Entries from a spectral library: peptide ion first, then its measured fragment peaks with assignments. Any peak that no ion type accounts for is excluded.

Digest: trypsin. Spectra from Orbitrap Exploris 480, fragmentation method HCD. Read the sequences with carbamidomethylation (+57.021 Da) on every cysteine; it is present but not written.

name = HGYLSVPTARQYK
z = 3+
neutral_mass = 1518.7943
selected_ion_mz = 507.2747
No., mz, abundance, assignment
1, 863.473, 100, y(7)
2, 846.449, 14, y(7)-NH3
3, 845.462, 10, y(7)-H2O
4, 766.420, 27, y(6)
5, 749.395, 7, y(6)-NH3
6, 717.367, 7, internal PTARQY
7, 665.373, 13, y(5)
8, 657.335, 10, b(6)
9, 639.325, 16, b(6)-H2O
10, 629.338, 6, a(6)
11, 558.266, 37, b(5)
12, 540.256, 44, b(5)-H2O
13, 471.234, 22, b(4)
14, 432.240, 48, y(7)^2
15, 358.150, 21, b(3)
16, 340.140, 7, b(3)-H2O
17, 197.128, 8, internal VP
18, 195.087, 24, b(2)
19, 169.133, 10, internal VP-CO
20, 147.113, 9, y(1)
21, 136.076, 43, imm. Y
22, 130.086, 10, y(1)-NH3
23, 129.102, 14, y(1)-H2O
Confidence: very strong